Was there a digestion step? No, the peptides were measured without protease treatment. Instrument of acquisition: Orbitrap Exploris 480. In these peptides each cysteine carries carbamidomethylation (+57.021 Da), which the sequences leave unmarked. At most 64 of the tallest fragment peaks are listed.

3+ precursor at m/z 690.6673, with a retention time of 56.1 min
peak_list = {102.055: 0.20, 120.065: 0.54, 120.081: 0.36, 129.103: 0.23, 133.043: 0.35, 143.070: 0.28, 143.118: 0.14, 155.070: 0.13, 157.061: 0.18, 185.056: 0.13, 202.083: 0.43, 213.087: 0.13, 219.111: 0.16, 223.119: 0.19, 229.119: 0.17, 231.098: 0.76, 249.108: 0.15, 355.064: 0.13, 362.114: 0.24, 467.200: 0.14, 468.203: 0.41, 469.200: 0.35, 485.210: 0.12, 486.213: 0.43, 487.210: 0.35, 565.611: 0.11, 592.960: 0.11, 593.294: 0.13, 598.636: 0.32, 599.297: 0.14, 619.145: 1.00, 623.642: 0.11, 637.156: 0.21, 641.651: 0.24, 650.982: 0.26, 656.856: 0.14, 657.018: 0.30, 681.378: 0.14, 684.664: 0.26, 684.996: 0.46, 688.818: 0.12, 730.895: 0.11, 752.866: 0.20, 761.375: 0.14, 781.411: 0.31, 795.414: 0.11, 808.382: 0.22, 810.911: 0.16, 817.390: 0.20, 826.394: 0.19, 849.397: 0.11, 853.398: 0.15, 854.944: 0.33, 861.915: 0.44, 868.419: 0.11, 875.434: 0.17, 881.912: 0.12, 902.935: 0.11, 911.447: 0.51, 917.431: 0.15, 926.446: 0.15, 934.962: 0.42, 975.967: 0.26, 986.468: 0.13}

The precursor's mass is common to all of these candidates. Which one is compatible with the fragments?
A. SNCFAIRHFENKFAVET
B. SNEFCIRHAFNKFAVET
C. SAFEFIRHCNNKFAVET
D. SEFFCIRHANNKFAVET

Candidate A. Matched b and y fragment ions: 15 for A, 10 for B, 8 for C and 8 for D.

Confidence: confident, 99%
Ions assigned: 102.055: y1-H2O, 120.065: y1, 120.081: immonium F, 133.043: immonium C(cam), 185.056: b2-NH3, 202.083: b2, 219.111: internal-FA, 229.119: internal-VE, 231.098: y2-H2O, 249.108: y2, 362.114: b3, 623.642: y15^3, 684.664: parent-H2O^3, 684.996: parent-NH3^3, 688.818: b11^2, 752.866: b12^2, 781.411: y13^2, 817.390: b13-H2O^2, 826.394: b13^2, 849.397: b7, 853.398: b14-NH3^2, 854.944: y14^2, 861.915: b14^2, 902.935: b15-NH3^2, 911.447: b15^2, 926.446: y15-NH3^2, 934.962: y15^2, 975.967: b16^2, 986.468: b8